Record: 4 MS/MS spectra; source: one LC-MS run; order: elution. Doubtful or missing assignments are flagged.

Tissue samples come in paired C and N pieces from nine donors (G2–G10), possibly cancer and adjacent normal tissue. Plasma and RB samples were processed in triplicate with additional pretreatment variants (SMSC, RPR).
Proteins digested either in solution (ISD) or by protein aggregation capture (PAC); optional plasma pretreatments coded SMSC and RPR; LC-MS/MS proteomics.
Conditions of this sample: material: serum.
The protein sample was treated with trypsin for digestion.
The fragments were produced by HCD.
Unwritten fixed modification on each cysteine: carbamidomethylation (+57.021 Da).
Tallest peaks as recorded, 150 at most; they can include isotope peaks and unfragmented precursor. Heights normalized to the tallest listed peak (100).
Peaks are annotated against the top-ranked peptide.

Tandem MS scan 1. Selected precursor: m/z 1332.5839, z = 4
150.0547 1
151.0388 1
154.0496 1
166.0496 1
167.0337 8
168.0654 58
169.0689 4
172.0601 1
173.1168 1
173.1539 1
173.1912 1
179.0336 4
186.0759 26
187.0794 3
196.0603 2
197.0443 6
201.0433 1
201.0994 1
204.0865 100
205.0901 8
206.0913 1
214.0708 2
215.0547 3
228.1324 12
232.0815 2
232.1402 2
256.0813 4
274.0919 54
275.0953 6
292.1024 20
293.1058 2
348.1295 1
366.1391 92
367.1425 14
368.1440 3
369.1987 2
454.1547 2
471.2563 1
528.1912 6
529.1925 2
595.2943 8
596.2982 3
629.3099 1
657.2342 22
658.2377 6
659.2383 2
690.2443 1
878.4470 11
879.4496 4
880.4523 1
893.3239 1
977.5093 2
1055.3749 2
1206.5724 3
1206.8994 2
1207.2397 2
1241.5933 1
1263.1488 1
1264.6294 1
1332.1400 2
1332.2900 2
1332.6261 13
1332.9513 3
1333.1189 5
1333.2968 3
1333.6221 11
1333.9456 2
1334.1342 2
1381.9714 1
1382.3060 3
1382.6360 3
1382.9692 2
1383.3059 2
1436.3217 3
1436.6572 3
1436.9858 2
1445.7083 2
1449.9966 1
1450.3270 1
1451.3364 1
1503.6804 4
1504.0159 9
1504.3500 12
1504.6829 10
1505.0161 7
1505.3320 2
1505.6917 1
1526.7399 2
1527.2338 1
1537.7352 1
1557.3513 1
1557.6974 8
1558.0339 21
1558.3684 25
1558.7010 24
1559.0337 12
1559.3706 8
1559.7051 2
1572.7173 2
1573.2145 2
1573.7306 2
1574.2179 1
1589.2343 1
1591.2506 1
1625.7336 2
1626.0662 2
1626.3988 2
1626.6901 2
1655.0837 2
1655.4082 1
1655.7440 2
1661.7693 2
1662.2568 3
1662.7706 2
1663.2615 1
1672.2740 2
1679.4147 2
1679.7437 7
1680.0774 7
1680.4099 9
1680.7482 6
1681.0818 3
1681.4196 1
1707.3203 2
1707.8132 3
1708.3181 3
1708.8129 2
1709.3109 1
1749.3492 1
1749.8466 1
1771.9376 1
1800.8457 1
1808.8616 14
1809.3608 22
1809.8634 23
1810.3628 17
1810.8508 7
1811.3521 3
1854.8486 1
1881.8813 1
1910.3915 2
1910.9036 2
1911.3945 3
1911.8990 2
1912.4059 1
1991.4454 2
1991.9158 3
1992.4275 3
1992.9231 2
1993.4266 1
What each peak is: 232.1402 is y2 +GR, 369.1987 is y3 +H, 595.2943 is y5 +PE, 878.4470 is y8 +PSV, 977.5093 is y9 +V, 1264.6294 is y12 +GTE, 1537.7352 is y14 +LC, 1881.8813 is y17 +SQE, 1241.5933 is y23^2, 471.2563 is b5, 168.0654 is ox HexNAc-2H2O, 186.0759 is ox HexNAc-H2O, 204.0865 is ox HexNAc, 274.0919 is ox NeuAc-H2O, 292.1024 is ox NeuAc, 366.1391 is ox HexHexNAc, 528.1912 is ox Hex2HexNAc, 657.2342 is ox HexHexNAcNeuAc, 1381.9714 is Y4^3, 1707.3203 is Y0^2, 1808.8616 is Y1^2, 1910.3915 is Y2^2, 1991.4454 is Y3^2, 169.0689 is ox HexNAc-2H2O isotope, 187.0794 is ox HexNAc-H2O isotope, 205.0901 is ox HexNAc isotope, 206.0913 is ox HexNAc 2nd isotope, 275.0953 is ox NeuAc-H2O isotope, 293.1058 is ox NeuAc isotope, 367.1425 is ox HexHexNAc isotope, 368.1440 is ox HexHexNAc 2nd isotope, 529.1925 is ox Hex2HexNAc isotope, 596.2982 is y5 isotope, 658.2377 is ox HexHexNAcNeuAc isotope, 659.2383 is ox HexHexNAcNeuAc 2nd isotope, 879.4496 is y8 isotope, 880.4523 is y8 2nd isotope, 1382.3060 is Y4^3 isotope, 1382.6360 is Y4^3 2nd isotope, 1382.9692 is Y4^3 3rd isotope, 1707.8132 is Y0^2 isotope, 1708.3181 is Y0^2 2nd isotope, 1708.8129 is Y0^2 3rd isotope, 1809.3608 is Y1^2 isotope, 1809.8634 is Y1^2 2nd isotope, 1810.3628 is Y1^2 3rd isotope, 1910.9036 is Y2^2 isotope, 1911.3945 is Y2^2 2nd isotope, 1911.8990 is Y2^2 3rd isotope
Best candidate: SLGNVNFTVSAEALESQELCGTEVPSVPEHGR plus an N-glycan near 1914 Da; its composition is open (confidence 90%)
Observed mass: 5326.306 Da

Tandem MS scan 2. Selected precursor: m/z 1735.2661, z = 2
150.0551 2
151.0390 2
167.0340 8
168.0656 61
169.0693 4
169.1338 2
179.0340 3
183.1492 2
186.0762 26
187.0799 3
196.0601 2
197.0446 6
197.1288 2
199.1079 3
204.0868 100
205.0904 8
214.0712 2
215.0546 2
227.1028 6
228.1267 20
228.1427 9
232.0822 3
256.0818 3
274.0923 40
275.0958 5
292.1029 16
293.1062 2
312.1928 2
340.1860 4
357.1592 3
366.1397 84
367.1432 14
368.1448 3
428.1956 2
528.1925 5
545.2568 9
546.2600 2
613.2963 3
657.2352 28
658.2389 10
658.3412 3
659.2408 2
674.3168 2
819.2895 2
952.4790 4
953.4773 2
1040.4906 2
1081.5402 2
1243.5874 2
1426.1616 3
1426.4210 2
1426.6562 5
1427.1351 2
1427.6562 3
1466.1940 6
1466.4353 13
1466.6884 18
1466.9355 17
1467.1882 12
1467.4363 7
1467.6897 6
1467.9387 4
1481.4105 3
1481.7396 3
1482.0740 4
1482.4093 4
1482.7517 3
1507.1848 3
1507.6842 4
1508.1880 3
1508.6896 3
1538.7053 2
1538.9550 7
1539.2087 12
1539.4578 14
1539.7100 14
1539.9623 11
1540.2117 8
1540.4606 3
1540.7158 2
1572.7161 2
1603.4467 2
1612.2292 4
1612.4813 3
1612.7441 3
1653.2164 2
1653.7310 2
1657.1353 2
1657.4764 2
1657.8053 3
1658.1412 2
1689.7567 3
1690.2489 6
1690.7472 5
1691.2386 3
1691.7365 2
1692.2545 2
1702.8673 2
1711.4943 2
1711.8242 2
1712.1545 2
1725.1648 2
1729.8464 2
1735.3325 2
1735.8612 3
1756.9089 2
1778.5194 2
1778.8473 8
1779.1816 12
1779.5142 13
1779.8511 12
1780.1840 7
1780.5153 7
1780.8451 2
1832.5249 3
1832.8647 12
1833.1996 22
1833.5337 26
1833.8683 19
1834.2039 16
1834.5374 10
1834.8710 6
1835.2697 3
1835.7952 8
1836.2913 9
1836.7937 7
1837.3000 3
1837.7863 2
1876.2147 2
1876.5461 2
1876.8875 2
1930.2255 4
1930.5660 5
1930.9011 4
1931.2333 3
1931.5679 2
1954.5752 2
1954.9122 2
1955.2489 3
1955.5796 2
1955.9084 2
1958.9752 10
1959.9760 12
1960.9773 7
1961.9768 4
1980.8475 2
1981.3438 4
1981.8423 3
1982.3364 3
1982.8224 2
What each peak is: 545.2568 is y5, 658.3412 is y6 +L, 952.4790 is y8 +FF, 674.3168 is b7-NH3, 1081.5402 is b10-NH3, 168.0656 is ox HexNAc-2H2O, 186.0762 is ox HexNAc-H2O, 204.0868 is ox HexNAc, 366.1397 is ox HexHexNAc, 528.1925 is ox Hex2HexNAc, 1243.5874 is Y4^2, 1958.9752 is Y1, 169.0693 is ox HexNAc-2H2O isotope, 187.0799 is ox HexNAc-H2O isotope, 205.0904 is ox HexNAc isotope, 367.1432 is ox HexHexNAc isotope, 368.1448 is ox HexHexNAc 2nd isotope, 546.2600 is y5 isotope, 953.4773 is y8 isotope, 1959.9760 is Y1 isotope, 1960.9773 is Y1 2nd isotope, 1961.9768 is Y1 3rd isotope
Best candidate: YLGNATAIFFLPDEGK, glycosylated (about 1712 Da of glycan, composition uncertain), taking the precursor as the M+2 isotope peak (confidence 90%)
Observed mass: 3468.518 Da

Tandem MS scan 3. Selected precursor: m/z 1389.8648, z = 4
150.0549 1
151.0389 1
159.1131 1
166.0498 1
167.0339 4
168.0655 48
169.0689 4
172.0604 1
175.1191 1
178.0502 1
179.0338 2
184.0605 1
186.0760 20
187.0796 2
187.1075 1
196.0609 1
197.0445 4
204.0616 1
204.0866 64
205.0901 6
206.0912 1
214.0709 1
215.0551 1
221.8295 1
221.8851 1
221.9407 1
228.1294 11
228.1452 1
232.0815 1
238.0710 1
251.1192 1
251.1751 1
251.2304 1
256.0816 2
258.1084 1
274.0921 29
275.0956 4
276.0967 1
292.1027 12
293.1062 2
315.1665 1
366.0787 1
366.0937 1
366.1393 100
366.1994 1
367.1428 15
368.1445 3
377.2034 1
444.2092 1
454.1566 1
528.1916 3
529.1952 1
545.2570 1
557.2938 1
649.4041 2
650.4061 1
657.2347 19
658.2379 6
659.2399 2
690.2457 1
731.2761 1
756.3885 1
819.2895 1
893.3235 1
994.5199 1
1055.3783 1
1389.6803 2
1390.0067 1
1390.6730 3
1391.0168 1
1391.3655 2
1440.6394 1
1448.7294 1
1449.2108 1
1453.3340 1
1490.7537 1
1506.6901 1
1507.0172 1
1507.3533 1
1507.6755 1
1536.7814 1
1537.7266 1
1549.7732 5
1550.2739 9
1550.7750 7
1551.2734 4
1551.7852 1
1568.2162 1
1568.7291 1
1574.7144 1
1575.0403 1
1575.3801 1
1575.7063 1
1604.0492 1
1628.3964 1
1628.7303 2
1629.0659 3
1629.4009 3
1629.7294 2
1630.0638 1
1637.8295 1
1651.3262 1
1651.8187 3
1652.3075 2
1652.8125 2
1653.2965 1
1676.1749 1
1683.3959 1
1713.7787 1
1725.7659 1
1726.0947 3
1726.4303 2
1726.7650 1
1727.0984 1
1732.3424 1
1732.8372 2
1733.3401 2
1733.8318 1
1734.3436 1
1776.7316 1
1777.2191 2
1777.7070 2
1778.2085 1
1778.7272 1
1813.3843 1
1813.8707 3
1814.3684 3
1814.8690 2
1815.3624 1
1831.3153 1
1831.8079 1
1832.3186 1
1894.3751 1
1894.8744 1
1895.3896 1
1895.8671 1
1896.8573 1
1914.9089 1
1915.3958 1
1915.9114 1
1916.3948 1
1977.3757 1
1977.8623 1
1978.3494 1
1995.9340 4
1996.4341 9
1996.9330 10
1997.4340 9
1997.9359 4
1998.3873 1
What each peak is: -
Best candidate: none found
Observed mass: 5555.430 Da

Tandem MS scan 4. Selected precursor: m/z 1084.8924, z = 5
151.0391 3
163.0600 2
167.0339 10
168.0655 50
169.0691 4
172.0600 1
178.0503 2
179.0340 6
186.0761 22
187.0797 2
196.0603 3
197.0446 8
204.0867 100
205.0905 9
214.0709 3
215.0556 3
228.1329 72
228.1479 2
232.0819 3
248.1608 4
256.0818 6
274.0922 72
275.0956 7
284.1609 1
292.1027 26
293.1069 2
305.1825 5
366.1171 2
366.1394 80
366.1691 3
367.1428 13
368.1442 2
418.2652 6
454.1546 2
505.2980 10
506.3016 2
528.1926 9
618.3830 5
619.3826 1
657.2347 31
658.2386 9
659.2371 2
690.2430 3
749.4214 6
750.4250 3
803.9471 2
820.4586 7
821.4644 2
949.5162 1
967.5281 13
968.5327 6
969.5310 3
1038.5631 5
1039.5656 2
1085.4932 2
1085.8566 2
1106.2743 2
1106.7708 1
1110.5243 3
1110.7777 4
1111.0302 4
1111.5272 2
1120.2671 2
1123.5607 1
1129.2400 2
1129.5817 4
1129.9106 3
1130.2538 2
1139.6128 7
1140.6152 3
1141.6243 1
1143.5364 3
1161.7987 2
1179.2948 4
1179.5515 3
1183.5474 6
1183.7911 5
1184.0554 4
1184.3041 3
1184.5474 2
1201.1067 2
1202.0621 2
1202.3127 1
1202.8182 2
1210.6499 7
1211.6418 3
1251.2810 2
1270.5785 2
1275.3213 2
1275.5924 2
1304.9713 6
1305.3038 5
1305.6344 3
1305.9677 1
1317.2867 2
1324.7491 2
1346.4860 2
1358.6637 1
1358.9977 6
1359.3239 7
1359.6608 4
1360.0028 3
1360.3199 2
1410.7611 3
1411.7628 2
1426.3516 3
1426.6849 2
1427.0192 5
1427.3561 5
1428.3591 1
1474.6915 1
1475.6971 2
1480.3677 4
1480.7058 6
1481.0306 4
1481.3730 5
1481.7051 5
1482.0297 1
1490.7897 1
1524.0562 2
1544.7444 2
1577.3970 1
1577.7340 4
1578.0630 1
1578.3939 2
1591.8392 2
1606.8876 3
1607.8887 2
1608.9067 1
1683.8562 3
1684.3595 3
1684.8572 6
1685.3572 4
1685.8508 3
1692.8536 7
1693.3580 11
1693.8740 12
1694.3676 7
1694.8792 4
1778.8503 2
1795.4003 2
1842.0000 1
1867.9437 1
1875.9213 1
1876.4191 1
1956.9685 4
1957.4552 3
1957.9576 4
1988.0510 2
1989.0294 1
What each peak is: 248.1608 is y2 +TK, 305.1825 is y3 +G, 418.2652 is y4 +L, 505.2980 is y5 +S, 618.3830 is y6 +L, 749.4214 is y7 +M, 820.4586 is y8 +A, 967.5281 is y9 +F, 1038.5631 is y10 +A, 1139.6128 is y11 +T, 1210.6499 is y12 +A, 1410.7611 is y14 +SI, 1606.8876 is y16 +PV, 803.9471 is y16^2, 1988.0510 is y19 +FFS, 949.5162 is y9-H2O, 168.0655 is ox HexNAc-2H2O, 186.0761 is ox HexNAc-H2O, 204.0867 is ox HexNAc, 274.0922 is ox NeuAc-H2O, 292.1027 is ox NeuAc, 366.1394 is ox HexHexNAc, 528.1926 is ox Hex2HexNAc, 657.2347 is ox HexHexNAcNeuAc, 1358.6637 is Y5^3, 1692.8536 is Y1^2, 228.1329 is int NI, 284.1609 is int SPV, 169.0691 is ox HexNAc-2H2O isotope, 187.0797 is ox HexNAc-H2O isotope, 205.0905 is ox HexNAc isotope, 275.0956 is ox NeuAc-H2O isotope, 293.1069 is ox NeuAc isotope, 367.1428 is ox HexHexNAc isotope, 368.1442 is ox HexHexNAc 2nd isotope, 506.3016 is y5 isotope, 619.3826 is y6 isotope, 658.2386 is ox HexHexNAcNeuAc isotope, 659.2371 is ox HexHexNAcNeuAc 2nd isotope, 750.4250 is y7 isotope, 821.4644 is y8 isotope, 968.5327 is y9 isotope, 969.5310 is y9 2nd isotope, 1039.5656 is y10 isotope, 1140.6152 is y11 isotope, 1141.6243 is y11 2nd isotope, 1358.9977 is Y5^3 isotope, 1359.3239 is Y5^3 2nd isotope, 1359.6608 is Y5^3 3rd isotope, 1411.7628 is y14 isotope, 1607.8887 is y16 isotope, 1693.3580 is Y1^2 isotope, 1693.8740 is Y1^2 2nd isotope, 1694.3676 is Y1^2 3rd isotope
Best candidate: QLAHQSN[+2237.7827]STNIFFSPVSIATAFAMLSLGTK picked at isotope +1 (confidence 90%)
PTMs: an N-glycan of composition HexNAc4Hex7NeuAc1 on N7
Monoisotopic mass: 5418.4104 Da
Observed mass: 5419.426 Da (M+1 peak)
Stretches of unproven order: Q1-I11, F12-S14, P15-V16, S17-I18, T29-K30